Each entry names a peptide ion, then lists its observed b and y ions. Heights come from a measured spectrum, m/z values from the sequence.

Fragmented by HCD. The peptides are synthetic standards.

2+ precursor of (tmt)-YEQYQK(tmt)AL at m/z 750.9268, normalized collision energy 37
393.234   70% [b1] | 522.276   88% [b2] | 560.397   54% [y3] | 649.861   84% [b6++] | 650.335   100% [b3]
685.379   47% [b7++] | 688.456   41% [y4] | 813.398   43% [b4] | 851.519   34% [y5] | 941.457   43% [b5]
979.577   26% [y6] | 1108.620   28% [y7]

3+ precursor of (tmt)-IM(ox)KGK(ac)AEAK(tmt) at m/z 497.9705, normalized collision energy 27
309.696   9% [b3++] | 338.207   7% [b4++] | 376.276   33% [y1] | 409.253   16% [y5++] | 423.259   55% [b5++]
437.763   2% [y6++] | 447.313   60% [y2] | 458.778   36% [b6++] | 523.299   21% [b7++] | 558.818   6% [b8++]
576.355   79% [y3] | 618.385   6% [b3] | 647.393   100% [y4] | 675.406   4% [b4] | 817.498   5% [y5]
845.512   3% [b5] | 874.520   5% [y6]

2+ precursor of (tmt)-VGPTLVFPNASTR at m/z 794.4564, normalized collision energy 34
175.119   24% [y1] | 276.167   5% [y2] | 329.239   100% [b1] | 363.199   4% [y3] | 386.260   46% [b2]
434.236   6% [y4] | 483.313   1% [b3] | 548.279   1% [y5] | 584.361   13% [b4] | 645.331   25% [y6]
697.445   31% [b5] | 792.400   29% [y7] | 796.513   46% [b6] | 891.468   19% [y8] | 943.581   37% [b7]
1004.552   7% [y9] | 1105.600   4% [y10] | 1154.677   4% [b9] | 1202.653   26% [y11] | 1225.714   4% [b10]
1259.674   84% [y12] | 1312.746   2% [b11] | 1413.794   5% [b12]

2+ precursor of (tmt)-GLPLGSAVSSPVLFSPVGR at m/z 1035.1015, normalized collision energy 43
175.119   10% [y1] | 232.140   4% [y2] | 287.192   100% [b1] | 331.209   1% [y3] | 400.276   63% [b2]
428.262   15% [y4] | 497.328   9% [b3] | 515.294   11% [y5] | 610.413   9% [b4] | 662.362   7% [y6]
667.434   7% [b5] | 754.466   11% [b6] | 775.446   5% [y7] | 825.503   13% [b7] | 924.572   7% [b8]
971.567   13% [y9] | 1011.604   4% [b9] | 1058.599   5% [y10] | 1098.636   5% [b10] | 1145.631   9% [y11]
1244.700   5% [y12] | 1294.757   2% [b12] | 1315.737   4% [y13] | 1402.769   3% [y14] | 1459.790   8% [y15]
1572.874   2% [y16] | 1669.927   10% [y17]

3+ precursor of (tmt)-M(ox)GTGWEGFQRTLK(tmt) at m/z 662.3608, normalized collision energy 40
373.758   6% [y4++] | 376.276   100% [y1] | 377.206   7% [b1] | 434.227   3% [b2] | 437.787   7% [y5++]
489.360   66% [y2] | 511.321   6% [y6++] | 535.275   3% [b3] | 539.832   100% [y7++] | 590.407   90% [y3]
592.296   12% [b4] | 604.353   11% [y8++] | 697.393   10% [y9++] | 725.904   79% [y10++] | 746.509   3% [y4]
776.428   18% [y11++] | 778.376   11% [b5] | 804.938   82% [y12++] | 964.440   11% [b7] | 1078.657   15% [y7]
1207.700   11% [y8]

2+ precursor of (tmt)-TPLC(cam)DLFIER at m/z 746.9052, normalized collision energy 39
175.119   81% [y1] | 304.162   11% [y2] | 331.218   100% [b1] | 417.246   6% [y3] | 541.355   11% [b3]
564.314   7% [y4] | 581.800   3% [y9++] | 677.398   64% [y5] | 701.385   5% [b4] | 792.425   6% [y6]
816.412   39% [b5] | 929.496   15% [b6] | 952.456   9% [y7] | 1065.540   5% [y8] | 1076.565   11% [b7]
1162.593   45% [y9] | 1189.649   2% [b8] | 1318.691   3% [b9]

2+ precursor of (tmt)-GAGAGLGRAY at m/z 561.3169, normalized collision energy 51
182.081   43% [y1] | 253.118   14% [y2] | 287.192   34% [b1] | 358.229   22% [b2] | 409.219   7% [y3]
415.250   41% [b3] | 435.261   3% [b8++] | 466.241   6% [y4] | 486.287   46% [b4] | 543.309   100% [b5]
579.325   2% [y5] | 636.346   4% [y6] | 656.393   13% [b6] | 707.383   2% [y7] | 713.414   11% [b7]
764.405   3% [y8] | 835.442   2% [y9]

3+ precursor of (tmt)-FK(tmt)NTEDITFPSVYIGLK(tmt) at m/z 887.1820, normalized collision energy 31
376.276   26% [y1] | 489.360   13% [y2] | 546.381   60% [y3] | 553.345   24% [y8++] | 597.332   66% [b6++]
653.874   38% [b7++] | 659.465   27% [y4] | 704.398   93% [b8++] | 777.932   100% [b9++] | 822.529   58% [y5]
826.458   9% [b10++] | 855.979   6% [y13++] | 869.974   25% [b11++] | 919.509   18% [b12++] | 921.597   9% [y6]
1001.040   14% [b13++] | 1008.629   13% [y7] | 1057.582   9% [b14++] | 1105.682   93% [y8] | 1142.635   10% [b16++]
1193.657   12% [b6] | 1252.750   12% [y9] | 1306.741   12% [b7] | 1353.798   9% [y10] | 1407.788   16% [b8]
1466.882   10% [y11] | 1554.857   19% [b9]

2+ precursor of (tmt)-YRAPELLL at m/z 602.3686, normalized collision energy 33
132.102   5% [y1] | 245.186   16% [y2] | 359.216   1% [b4++] | 393.234   1% [b1] | 423.737   48% [b5++]
480.279   49% [b6++] | 536.821   100% [b7++] | 549.335   5% [b2] | 584.365   4% [y5] | 620.372   4% [b3]
655.403   1% [y6] | 811.504   2% [y7] | 846.467   11% [b5] | 959.551   15% [b6] | 1072.635   4% [b7]

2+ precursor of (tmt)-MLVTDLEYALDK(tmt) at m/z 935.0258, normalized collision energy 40
361.211   91% [b1] | 376.276   100% [y1] | 474.295   76% [b2] | 491.303   21% [y2] | 573.363   37% [b3]
604.387   19% [y3] | 674.411   15% [b4] | 675.424   16% [y4] | 789.438   64% [b5] | 838.487   17% [y5]
902.522   15% [b6] | 967.530   6% [y6] | 1031.564   27% [b7] | 1080.614   11% [y7] | 1194.628   10% [b8]
1195.641   6% [y8] | 1265.665   8% [b9] | 1296.688   7% [y9] | 1395.757   4% [y10] | 1493.776   2% [b11]
1508.841   3% [y11]

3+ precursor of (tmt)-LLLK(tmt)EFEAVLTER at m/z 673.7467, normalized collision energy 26
175.119   100% [y1] | 343.254   31% [b1] | 456.338   16% [b2] | 463.844   35% [b4++] | 518.293   19% [y4]
528.365   72% [b5++] | 601.899   49% [b6++] | 666.421   99% [b7++] | 688.399   44% [y6] | 701.939   46% [b8++]
725.909   14% [y10++] | 751.473   77% [b9++] | 782.451   23% [y11++] | 808.015   41% [b10++] | 817.441   18% [y7]
838.993   70% [y12++] | 858.539   20% [b11++] | 923.061   51% [b12++] | 964.510   25% [y8] | 1093.552   16% [y9]

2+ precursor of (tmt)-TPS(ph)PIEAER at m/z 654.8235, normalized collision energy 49
175.119   100% [y1] | 304.162   8% [y2] | 309.166   3% [y5++] | 331.218   70% [b1] | 375.199   40% [y3]
428.271   2% [b2] | 504.241   11% [y4] | 617.325   3% [y5] | 714.378   21% [y6]

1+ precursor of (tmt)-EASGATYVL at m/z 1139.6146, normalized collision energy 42
231.170   2% [y2] | 359.213   100% [b1] | 430.250   47% [b2] | 517.282   41% [b3] | 574.303   66% [b4]
645.341   50% [b5] | 746.388   20% [b6] | 909.452   2% [b7] | 1008.520   1% [b8]